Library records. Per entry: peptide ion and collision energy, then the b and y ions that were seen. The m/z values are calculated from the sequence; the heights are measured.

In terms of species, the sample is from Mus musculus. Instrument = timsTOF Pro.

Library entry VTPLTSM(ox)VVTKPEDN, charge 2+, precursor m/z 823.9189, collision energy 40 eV
474.183/0.78(y4) 512.308/0.97(b5) 602.278/0.44(y5) 703.326/0.76(y6) 746.375/1.00(b7) 802.394/1.00(y7)
944.512/0.85(b9)

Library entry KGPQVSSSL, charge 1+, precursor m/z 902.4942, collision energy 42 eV
411.235/0.41(b4) 492.266/0.48(y5) 510.303/0.61(b5) 597.336/0.40(b6) 684.367/0.33(b7) 717.378/1.00(y7)
771.400/0.41(b8) 774.399/0.59(y8)

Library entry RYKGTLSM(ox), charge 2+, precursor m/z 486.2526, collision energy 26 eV
320.172/0.37(b2) 366.169/0.33(y3) 448.267/0.53(b3) 467.217/0.06(y4) 505.288/0.16(b4) 606.336/0.37(b5)
652.333/0.12(y6) 719.420/1.00(b6) 806.452/0.52(b7) 815.397/0.16(y7)

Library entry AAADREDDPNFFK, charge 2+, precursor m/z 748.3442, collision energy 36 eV
441.250/0.28(y3) 485.247/0.17(b5) 652.345/1.00(y5) 729.316/0.33(b7) 767.372/0.43(y6) 844.343/0.43(b8)
1055.439/0.49(b10)

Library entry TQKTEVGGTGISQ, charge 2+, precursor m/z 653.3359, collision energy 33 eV
358.208/0.41(b3) 404.214/0.59(y4) 505.262/0.44(y5) 562.283/0.47(y6) 588.299/0.41(b5) 619.305/1.00(y7)
687.367/0.16(b6) 718.373/0.30(y8) 744.389/0.78(b7) 801.410/0.43(b8) 847.416/0.35(y9) 902.458/0.16(b9)
959.479/0.37(b10) 1072.563/0.54(b11) 1076.558/0.25(y11)

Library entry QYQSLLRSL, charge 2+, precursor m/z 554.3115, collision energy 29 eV
375.235/0.26(y3) 420.188/0.11(b3) 488.319/0.50(y4) 507.220/0.11(b4) 601.403/0.25(y5) 620.304/0.13(b5)
688.435/1.00(y6) 733.388/0.09(b6) 816.494/0.51(y7) 889.489/0.10(b7) 976.521/0.04(b8) 979.557/0.15(y8)

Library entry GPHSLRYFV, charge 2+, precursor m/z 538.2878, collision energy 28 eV
379.172/0.51(b4) 428.218/0.66(y3) 492.257/0.54(b5) 584.319/0.66(y4) 648.358/0.53(b6) 697.403/1.00(y5)
784.435/0.65(y6) 811.421/0.35(b7) 921.494/0.71(y7) 958.489/0.35(b8)

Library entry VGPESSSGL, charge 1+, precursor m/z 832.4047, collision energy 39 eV
383.193/0.75(b4) 450.219/0.41(y5) 470.225/1.00(b5) 557.257/0.82(b6) 579.262/0.70(y6) 644.289/0.54(b7)
676.315/0.92(y7) 701.310/0.29(b8) 733.336/0.57(y8)

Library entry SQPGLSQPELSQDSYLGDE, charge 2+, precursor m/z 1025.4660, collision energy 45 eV
433.193/0.54(y4) 483.256/0.83(b5) 596.256/0.73(y5) 698.347/1.00(b7) 1013.406/0.51(y9)

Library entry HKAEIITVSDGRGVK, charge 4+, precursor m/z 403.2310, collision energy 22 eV
303.203/0.07(y3) 316.180/0.16(y6^2+) 337.198/0.18(b3) 346.708/0.19(b6^2+) 359.696/0.24(y7^2+) 397.232/0.15(b7^2+)
409.230/0.47(y8^2+) 459.754/0.63(y9^2+) 466.241/0.29(b4) 490.282/0.19(b9^2+) 516.296/0.60(y10^2+) 516.325/0.23(y5)
547.796/0.33(b10^2+) 572.838/0.20(y11^2+) 579.325/0.79(b5) 631.352/0.15(y6) 692.409/0.22(b6) 718.384/1.00(y7)
793.457/0.16(b7) 817.453/0.24(y8) 918.500/0.07(y9)

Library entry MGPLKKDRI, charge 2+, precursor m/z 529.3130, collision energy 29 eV
399.206/0.18(b4) 403.230/0.29(y3) 527.301/0.16(b5) 531.325/0.98(y4) 655.396/0.02(b6) 659.420/1.00(y5)
770.423/0.22(b7) 772.504/0.61(y6) 869.557/0.25(y7) 926.578/0.49(y8)